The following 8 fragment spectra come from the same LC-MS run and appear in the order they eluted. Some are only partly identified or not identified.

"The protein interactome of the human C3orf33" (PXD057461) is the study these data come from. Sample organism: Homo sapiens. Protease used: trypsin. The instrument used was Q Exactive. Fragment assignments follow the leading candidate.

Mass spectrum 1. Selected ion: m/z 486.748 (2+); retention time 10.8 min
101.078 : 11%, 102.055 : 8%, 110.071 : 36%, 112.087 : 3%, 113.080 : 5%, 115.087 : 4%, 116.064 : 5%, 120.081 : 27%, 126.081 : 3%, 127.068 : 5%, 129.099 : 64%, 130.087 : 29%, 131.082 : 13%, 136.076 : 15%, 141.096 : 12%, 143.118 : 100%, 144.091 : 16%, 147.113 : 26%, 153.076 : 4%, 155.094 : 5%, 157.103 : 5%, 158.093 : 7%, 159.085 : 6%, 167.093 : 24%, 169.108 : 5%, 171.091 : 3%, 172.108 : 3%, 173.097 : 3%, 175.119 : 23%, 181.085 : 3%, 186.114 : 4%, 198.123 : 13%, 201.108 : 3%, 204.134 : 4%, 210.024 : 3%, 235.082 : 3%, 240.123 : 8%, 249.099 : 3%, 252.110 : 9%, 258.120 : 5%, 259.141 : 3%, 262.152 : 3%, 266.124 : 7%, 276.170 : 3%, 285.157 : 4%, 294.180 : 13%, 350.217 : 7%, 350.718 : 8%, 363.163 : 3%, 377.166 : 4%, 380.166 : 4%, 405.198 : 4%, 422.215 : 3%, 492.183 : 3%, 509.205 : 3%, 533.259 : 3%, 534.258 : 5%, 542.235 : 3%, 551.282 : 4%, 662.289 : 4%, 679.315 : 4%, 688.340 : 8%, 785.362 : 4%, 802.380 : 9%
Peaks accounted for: Imm-E (102.055); Imm-H (110.071); Imm-F (120.081); y(1)-NH3 (130.087); a(1) (143.118); y(1) (147.113); NH internal (252.110); HQ internal (266.124); y(2)-H2O (276.170); b(2) (285.157); y(2) (294.180); NHQ internal (380.166); b(3) (422.215); y(4)-NH3 (534.258); HQEF internal (542.235); y(4) (551.282); b(5)-NH3 (662.289); b(5) (679.315); y(5) (688.340); y(6)-NH3 (785.362); y(6) (802.380)
Likeliest peptide: (cam)-LNHQEFK [good]

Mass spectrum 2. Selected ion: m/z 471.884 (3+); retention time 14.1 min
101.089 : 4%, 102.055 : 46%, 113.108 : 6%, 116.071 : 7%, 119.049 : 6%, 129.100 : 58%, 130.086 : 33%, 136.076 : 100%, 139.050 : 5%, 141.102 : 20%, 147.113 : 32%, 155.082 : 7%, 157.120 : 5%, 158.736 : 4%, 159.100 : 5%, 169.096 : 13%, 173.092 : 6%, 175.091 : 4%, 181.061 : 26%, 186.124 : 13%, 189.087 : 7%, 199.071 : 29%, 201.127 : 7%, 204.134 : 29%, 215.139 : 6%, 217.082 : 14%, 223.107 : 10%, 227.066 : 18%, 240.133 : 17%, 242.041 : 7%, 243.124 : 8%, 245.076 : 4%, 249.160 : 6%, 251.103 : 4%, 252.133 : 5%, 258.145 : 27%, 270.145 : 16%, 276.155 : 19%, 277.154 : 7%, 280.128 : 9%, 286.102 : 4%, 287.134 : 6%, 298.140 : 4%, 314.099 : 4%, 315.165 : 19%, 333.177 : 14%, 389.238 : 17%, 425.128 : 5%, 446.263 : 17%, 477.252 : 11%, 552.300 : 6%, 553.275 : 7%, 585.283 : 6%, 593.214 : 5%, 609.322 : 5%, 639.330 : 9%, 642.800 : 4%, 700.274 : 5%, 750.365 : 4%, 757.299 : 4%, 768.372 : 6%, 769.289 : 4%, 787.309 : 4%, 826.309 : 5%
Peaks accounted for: a(1) (102.055); y(1)-H2O (129.100); y(1)-NH3 (130.086); Imm-Y (136.076); y(1) (147.113); a(2) (217.082); SY-CO internal (223.107); b(2)-H2O (227.066); b(2) (245.076); YL-CO internal (249.160); SY internal (251.103); y(2)-H2O (258.145); y(2) (276.155); YL internal (277.154); b(3)-H2O (314.099); EK(cam) internal (315.165); y(3) (389.238); y(7)^2 (477.252); y(4) (552.300); y(9)^2 (585.283); y(5) (639.330); y(10)^2 (642.800); y(6)-H2O (750.365); b(6)-H2O (757.299); y(6) (768.372)
Likeliest peptide: EDSEK(cam)ESYLEK [tentative]; EDSE(cam)KESYLEK [speculative]

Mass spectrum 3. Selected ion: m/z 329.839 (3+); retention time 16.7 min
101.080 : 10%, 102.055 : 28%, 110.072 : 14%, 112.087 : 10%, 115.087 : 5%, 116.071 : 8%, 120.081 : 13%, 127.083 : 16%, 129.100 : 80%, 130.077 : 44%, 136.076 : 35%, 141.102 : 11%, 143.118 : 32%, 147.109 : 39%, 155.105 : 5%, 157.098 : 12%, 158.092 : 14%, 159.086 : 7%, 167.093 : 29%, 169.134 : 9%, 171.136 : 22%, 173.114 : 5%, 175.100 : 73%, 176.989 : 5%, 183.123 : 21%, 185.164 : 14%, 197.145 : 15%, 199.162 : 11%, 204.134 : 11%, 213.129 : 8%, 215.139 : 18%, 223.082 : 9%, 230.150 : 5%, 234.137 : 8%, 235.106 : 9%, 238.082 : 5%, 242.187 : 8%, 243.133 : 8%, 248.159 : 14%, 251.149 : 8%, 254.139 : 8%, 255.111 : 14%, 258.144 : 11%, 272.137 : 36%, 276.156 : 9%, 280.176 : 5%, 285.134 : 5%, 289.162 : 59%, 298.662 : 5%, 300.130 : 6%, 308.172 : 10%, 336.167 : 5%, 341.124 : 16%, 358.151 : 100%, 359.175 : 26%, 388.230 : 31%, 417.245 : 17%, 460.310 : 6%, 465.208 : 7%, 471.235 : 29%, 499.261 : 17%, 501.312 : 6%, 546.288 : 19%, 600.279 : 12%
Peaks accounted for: Imm-E (102.055); Imm-H (110.072); Imm-R-NH3 (112.087); Imm-Y (136.076); y(1)-NH3 (158.092); y(2)-NH3 (272.137); y(2) (289.162); b(2) (358.151); y(3) (388.230); b(3) (471.235); y(4)-H2O (499.261); b(4) (600.279)
Likeliest peptide: YH(cam)IEVNR [speculative]; (cam)-YHIEVNR [speculative]

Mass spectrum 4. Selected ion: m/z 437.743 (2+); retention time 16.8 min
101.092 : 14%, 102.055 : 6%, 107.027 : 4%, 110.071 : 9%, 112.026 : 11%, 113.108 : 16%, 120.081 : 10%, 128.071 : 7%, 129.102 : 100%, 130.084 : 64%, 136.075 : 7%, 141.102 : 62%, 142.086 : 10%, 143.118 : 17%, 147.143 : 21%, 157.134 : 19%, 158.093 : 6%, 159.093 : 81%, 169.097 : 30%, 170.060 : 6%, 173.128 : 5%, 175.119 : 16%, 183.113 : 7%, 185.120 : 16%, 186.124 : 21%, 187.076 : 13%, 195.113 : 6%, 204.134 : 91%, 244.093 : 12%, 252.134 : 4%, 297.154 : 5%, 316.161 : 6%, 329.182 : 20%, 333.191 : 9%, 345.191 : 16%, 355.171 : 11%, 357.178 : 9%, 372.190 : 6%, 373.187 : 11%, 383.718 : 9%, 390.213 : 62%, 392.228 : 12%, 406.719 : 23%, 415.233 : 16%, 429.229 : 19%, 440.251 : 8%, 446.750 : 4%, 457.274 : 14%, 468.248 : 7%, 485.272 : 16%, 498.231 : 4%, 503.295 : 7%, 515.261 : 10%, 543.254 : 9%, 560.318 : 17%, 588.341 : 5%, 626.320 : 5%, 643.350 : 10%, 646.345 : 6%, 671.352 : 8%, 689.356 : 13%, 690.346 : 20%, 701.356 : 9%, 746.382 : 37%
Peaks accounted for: no ion series assigned
Likeliest peptide: none found

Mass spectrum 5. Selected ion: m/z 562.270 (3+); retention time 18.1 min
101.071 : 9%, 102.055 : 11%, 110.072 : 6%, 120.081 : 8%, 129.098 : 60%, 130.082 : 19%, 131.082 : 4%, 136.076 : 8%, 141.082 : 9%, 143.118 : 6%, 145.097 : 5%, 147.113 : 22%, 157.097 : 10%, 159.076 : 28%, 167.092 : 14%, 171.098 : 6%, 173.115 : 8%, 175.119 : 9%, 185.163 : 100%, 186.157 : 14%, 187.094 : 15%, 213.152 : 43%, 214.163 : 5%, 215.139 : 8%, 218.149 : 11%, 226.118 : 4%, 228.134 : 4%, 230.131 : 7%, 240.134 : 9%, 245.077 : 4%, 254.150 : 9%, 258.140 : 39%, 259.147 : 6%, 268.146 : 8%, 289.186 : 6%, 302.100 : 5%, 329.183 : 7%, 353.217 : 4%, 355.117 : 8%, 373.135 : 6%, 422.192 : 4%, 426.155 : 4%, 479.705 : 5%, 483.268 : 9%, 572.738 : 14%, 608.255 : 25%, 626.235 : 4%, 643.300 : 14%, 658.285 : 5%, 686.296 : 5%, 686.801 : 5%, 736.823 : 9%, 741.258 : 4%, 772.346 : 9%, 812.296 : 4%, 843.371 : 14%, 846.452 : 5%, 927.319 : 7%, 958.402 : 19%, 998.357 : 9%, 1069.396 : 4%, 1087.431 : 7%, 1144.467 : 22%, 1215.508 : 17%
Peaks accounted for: Imm-E (102.055); Imm-H (110.072); TG-CO internal (131.082); y(3)^2 (145.097); y(1) (147.113); GV internal (157.097); TG internal (159.076); a(2) (185.163); LT internal (215.139); y(2) (218.149); GVA internal (228.134); ED internal (245.077); y(3) (289.186); GED internal (302.100); TGVA internal (329.183); b(4)-H2O (353.217); C(cam)H(cam) internal (355.117); AGED internal (373.135); y(7)^2 (422.192); C(cam)H(cam)A internal (426.155); y(8)^2 (479.705); y(4) (483.268); y(10)^2 (572.738); y(11)^2 (608.255); y(5) (643.300); y(13)^2 (686.296); y(13)^2 13C (686.801); y(14)^2 (736.823); y(6) (772.346); y(7) (843.371); y(8) (958.402); y(10) (1144.467); y(11) (1215.508)
Likeliest peptide: VLTGVAGEDAEC(cam)H(cam)AAK [good]

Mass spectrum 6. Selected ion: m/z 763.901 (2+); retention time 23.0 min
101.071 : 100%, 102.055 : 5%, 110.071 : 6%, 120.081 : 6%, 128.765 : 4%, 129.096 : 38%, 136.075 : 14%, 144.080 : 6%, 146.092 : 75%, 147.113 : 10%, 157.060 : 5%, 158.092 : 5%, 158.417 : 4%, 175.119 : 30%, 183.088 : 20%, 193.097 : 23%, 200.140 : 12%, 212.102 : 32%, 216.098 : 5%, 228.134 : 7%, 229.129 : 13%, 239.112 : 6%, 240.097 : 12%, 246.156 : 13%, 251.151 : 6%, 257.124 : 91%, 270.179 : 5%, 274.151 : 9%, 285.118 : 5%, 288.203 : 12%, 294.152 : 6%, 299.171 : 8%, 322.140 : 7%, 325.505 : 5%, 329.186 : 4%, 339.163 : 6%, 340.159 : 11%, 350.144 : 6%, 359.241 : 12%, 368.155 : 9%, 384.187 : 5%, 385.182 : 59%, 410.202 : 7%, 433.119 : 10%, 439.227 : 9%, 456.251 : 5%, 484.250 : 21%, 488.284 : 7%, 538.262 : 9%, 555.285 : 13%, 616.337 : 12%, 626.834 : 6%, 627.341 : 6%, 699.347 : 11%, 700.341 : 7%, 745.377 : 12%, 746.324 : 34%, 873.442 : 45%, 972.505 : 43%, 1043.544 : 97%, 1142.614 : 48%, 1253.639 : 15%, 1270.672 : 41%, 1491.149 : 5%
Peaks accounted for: a(1) (101.071); Imm-E (102.055); y(1)-NH3 (158.092); y(1) (175.119); QV-CO internal (200.140); QV internal (228.134); a(2) (229.129); b(2)-H2O (239.112); b(2)-NH3 (240.097); y(2) (246.156); b(2) (257.124); VAV internal (270.179); QVA internal (299.171); y(3) (359.241); b(3)-NH3 (368.155); b(3) (385.182); b(4) (484.250); y(4) (488.284); b(5)-NH3 (538.262); b(5) (555.285); y(5) (616.337); y(11)-H2O^2 (626.834); y(11)-H2O^2 13C (627.341); y(6) (745.377); y(7) (873.442); y(8) (972.505); y(9) (1043.544); y(10) (1142.614); y(11)-NH3 (1253.639); y(11) (1270.672)
Likeliest peptide: (cam)-AQQVAVQEQEIAR [tentative]

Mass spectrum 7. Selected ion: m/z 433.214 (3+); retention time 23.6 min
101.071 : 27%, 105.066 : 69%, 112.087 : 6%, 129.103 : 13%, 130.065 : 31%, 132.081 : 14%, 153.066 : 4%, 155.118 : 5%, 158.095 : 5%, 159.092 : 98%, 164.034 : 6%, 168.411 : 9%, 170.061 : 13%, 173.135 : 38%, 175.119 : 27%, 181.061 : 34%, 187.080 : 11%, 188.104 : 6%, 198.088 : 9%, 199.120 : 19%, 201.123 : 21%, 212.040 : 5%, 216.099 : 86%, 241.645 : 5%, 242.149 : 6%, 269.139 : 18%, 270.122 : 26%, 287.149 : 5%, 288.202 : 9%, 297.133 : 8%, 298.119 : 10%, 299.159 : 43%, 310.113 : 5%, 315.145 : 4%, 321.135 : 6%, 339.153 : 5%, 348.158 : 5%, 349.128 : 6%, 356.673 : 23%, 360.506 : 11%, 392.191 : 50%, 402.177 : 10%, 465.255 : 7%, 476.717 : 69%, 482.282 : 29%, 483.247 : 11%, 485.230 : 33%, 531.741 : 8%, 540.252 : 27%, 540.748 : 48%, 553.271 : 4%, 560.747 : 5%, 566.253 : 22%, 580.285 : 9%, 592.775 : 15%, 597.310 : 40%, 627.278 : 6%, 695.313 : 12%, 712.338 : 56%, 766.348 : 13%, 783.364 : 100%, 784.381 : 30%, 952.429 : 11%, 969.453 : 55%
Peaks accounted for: Imm-Q (101.071); Imm-R-NH3 (112.087); y(1)-NH3 (158.095); Imm-W (159.092); y(1) (175.119); SQ-CO internal (188.104); SQ-H2O internal (198.088); b(2) (201.123); SQ internal (216.099); y(3)^2 (241.645); QW-CO internal (287.149); y(2) (288.202); y(4)^2 (299.159); DH(cam) internal (310.113); QW internal (315.145); y(5)-NH3^2 (348.158); y(5)^2 (356.673); y(6)^2 (392.191); SQW internal (402.177); y(3)-NH3 (465.255); y(7)-NH3^2 (476.717); y(3) (482.282); y(7)^2 (485.230); y(8)-H2O^2 (540.252); y(8)-NH3^2 (540.748); y(4)-NH3 (580.285); y(9)^2 (592.775); y(4) (597.310); y(5)-NH3 (695.313); y(5) (712.338); y(6)-NH3 (766.348); y(7)-NH3 (952.429); y(7) (969.453)
Likeliest peptide: ISQWADDH(cam)LR [good]

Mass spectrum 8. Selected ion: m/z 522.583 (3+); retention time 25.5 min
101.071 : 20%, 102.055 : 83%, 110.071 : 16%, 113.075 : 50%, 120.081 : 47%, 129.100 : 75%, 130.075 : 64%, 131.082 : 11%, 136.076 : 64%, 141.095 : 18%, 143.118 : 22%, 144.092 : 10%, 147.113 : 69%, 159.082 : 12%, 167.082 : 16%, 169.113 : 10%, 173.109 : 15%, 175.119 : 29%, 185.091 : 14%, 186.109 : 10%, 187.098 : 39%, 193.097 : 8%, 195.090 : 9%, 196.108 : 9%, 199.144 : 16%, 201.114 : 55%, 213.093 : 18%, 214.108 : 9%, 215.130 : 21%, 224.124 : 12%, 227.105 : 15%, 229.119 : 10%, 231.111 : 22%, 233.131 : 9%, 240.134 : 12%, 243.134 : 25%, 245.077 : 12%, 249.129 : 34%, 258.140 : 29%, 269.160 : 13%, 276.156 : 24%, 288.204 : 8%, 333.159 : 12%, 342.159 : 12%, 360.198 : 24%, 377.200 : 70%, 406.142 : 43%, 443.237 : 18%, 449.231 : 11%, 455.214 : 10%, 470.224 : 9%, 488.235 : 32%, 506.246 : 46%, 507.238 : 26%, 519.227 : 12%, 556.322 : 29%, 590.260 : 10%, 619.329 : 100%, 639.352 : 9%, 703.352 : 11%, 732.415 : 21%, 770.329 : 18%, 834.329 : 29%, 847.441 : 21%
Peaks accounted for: Imm-E (102.055); y(1) (147.113); b(2)^2 (167.082); b(2)-CH4SO (269.160); y(2) (276.156); b(2) (333.159); y(3) (377.200); y(4)-H2O (488.235); y(4) (506.246); b(4) (519.227); b(5) (590.260); y(5) (619.329); y(6) (732.415); b(7)-CH4SO (770.329); b(7) (834.329); y(7) (847.441)
Likeliest peptide: (cam)-M(ox)KGEAEDILETEK [tentative]; M(ox)K(cam)GEAEDILETEK [speculative]; M(ox)KGE(cam)AEDILETEK [speculative]